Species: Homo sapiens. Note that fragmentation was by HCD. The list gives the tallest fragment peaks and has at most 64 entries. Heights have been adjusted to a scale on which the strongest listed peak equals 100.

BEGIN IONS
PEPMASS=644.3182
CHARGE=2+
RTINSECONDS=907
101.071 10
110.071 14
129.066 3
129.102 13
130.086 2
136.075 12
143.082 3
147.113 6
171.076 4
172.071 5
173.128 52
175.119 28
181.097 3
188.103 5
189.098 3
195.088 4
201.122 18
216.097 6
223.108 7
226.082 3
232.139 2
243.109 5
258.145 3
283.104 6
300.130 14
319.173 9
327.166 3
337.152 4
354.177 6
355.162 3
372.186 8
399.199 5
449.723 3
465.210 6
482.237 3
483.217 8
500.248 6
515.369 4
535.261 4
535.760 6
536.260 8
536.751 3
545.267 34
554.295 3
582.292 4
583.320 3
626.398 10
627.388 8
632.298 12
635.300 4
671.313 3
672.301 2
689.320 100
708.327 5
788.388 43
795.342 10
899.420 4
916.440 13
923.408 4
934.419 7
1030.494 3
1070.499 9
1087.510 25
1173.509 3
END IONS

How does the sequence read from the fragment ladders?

The neutral mass calculated from the precursor m/z 644.3182 and charge 2+ is 1286.622 Da.

Beginning at water plus a proton (19.018), read the y ions from the C-terminus:
y1 175.119: +156.101 = R
y2 232.139: +57.020 = G
y3 319.173: +87.034 = S
y5 545.267: +226.094 = a gap that fits E + P (order open)
y6 632.298: +87.031 = S
y7 689.320: +57.022 = G
y8 788.388: +99.068 = V
y9 916.440: +128.052 = Q
y10 1030.494: +114.054 = N
y11 1087.510: +57.016 = G
How far from the last y ion to MH+? 200.12 = a gap that fits L/I + S, or T + V (order open)

The b ladder begins at 1.007 (a proton) and is read from the N-terminus:
b2 201.122: +200.115 = a gap that fits L/I + S, or T + V (order open)
b3 258.145: +57.023 = G
b4 372.186: +114.041 = N
b5 500.248: +128.062 = Q

Combined: [200.115 Da]GNQVGS[226.094 Da]SGR. These steps give only the mass of each gap.

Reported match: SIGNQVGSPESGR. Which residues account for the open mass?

The gap of 200.115 is SI, calculated 200.116.
The gap of 226.094 is PE, calculated 226.095.
Its calculated mass is 1286.621 Da, and the precursor gives 1286.622.

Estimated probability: 0.99
What each peak is: Imm-Q (101.071), int. GN (172.071), a2+ (173.128), y1+ (175.119), b2+ (201.122), y2+ (232.139), int. NQ (243.109), b3+ (258.145), int. GNQ (300.130), y3+ (319.173), b4-H2O+ (354.177), b4-NH3+ (355.162), b4+ (372.186), int. GNQV (399.199), y9-H2O++ (449.723), b5-H2O+ (482.237), b5-NH3+ (483.217), b5+ (500.248), y5+ (545.267), b6-NH3+ (582.292), y6+ (632.298), y7-H2O+ (671.313), y7+ (689.320), y8+ (788.388), y9-NH3+ (899.420), y9+ (916.440), y10+ (1030.494), y11+ (1087.510)